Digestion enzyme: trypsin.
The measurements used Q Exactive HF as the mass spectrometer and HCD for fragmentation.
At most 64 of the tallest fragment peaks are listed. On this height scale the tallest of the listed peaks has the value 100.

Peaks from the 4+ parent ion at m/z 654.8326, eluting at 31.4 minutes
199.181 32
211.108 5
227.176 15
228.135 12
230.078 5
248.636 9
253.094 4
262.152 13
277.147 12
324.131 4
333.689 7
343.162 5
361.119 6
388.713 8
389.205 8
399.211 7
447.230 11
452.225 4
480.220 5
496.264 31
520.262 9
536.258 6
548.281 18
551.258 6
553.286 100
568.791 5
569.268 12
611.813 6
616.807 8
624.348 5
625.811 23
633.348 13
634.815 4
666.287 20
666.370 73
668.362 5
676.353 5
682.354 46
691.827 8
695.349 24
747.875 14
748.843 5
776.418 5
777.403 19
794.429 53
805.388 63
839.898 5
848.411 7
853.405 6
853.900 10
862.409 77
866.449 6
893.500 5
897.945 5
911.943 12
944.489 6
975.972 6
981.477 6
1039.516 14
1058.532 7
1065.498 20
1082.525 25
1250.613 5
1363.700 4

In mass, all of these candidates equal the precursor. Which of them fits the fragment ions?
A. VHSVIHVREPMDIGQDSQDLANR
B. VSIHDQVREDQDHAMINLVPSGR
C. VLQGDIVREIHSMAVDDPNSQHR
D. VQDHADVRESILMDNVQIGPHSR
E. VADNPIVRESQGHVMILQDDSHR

Candidate D: VQDHADVRESILMDNVQIGPHSR. b and y ions that find a matching peak: 0 for A, 0 for B, 2 for C, 25 for D and 1 for E.

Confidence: confident
Fragment annotation: 199.181 -> int. IL-CO; 211.108 -> b2-NH3; 227.176 -> int. IL; 228.135 -> b2; 230.078 -> int. DN; 248.636 -> y4^2; 253.094 -> int. DH; 262.152 -> y2; 277.147 -> y5^2; 324.131 -> int. DHA; 333.689 -> y6^2; 343.162 -> b3; 361.119 -> int. MDN; 388.713 -> y7-H2O^2; 389.205 -> y7-NH3^2; 399.211 -> y3; 452.225 -> b8-H2O^2; 480.220 -> b4; 496.264 -> y4; 536.258 -> y5-NH3; 551.258 -> b5; 553.286 -> y5; 569.268 -> b10^2; 616.807 -> b11-H2O^2; 625.811 -> b11^2; 666.287 -> b6; 666.370 -> y6; 682.354 -> b12^2; 747.875 -> b13^2; 776.418 -> y7-H2O; 777.403 -> y7-NH3; 794.429 -> y7; 805.388 -> b14^2; 853.405 -> b15-H2O^2; 853.900 -> b15-NH3^2; 862.409 -> b15^2; 893.500 -> y8; 911.943 -> b16^2; 975.972 -> b17^2; 1250.613 -> b11; 1363.700 -> b12